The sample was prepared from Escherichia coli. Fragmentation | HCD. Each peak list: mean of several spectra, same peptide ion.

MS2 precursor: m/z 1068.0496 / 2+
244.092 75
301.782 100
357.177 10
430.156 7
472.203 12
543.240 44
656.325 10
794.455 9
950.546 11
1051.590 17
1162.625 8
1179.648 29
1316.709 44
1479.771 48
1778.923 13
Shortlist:
  DQIDAIYHQTGVRPLVFY - 99%
Modified residues: none
Calculated monoisotopic mass: 2134.0847 Da
Explained intensity: 75%
Cleavages seen: 10 of 17
Protein's organism: Escherichia coli
Residues the ladder does not order: D1-Q2, G11-V12, R13-Y18
Explained peaks: y6 794.46, y8 +GV 950.55, y9 +T 1051.59, y10 +Q 1179.65, y11 +H 1316.71, y12 +Y 1479.77, y15 +DAI 1778.92, b2 +DQ 244.09, b3 +I 357.18, b4 +D 472.20, b5 +A 543.24, b6 +I 656.33, y10-NH3 1162.63